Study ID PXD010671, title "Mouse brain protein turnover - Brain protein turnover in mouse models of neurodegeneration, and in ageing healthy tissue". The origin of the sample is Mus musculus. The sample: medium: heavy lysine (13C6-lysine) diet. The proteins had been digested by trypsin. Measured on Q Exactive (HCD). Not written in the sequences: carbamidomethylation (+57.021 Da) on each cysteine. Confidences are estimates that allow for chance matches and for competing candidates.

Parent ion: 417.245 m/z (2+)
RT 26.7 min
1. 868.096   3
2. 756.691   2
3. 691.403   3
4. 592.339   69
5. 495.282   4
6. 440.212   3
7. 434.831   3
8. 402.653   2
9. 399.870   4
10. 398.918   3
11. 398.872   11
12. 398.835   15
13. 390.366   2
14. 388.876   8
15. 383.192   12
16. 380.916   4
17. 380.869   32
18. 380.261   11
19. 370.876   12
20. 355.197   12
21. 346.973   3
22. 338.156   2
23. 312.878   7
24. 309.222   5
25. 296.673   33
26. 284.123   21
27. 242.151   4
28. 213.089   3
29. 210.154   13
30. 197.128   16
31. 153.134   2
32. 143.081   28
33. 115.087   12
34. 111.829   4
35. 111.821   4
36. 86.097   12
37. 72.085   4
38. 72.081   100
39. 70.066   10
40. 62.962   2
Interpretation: AAVPDAVGK[+6.0201] [99%]
PTMs: a heavy SILAC label on K9; Elemental formula: C30[13C]6H62N10O12; Calculated monoisotopic mass: 832.4750 Da; Matched intensity: 70%; Cleavages seen: 7 of 8; Order taken from the database: none
What each peak is: 153.134 -> y1 | 210.154 -> y2 | 309.222 -> y3 | 380.261 -> y4 | 495.282 -> y5 | 592.339 -> y6 | 296.673 -> y6++ | 691.403 -> y7 | 143.081 -> b2 | 242.151 -> b3 | 115.087 -> a2 | 197.128 -> internal VP | 213.089 -> internal PD | 284.123 -> internal PDA | 383.192 -> internal AVPD | 440.212 -> internal PDAVG | 70.066 -> imm P | 72.081 -> imm V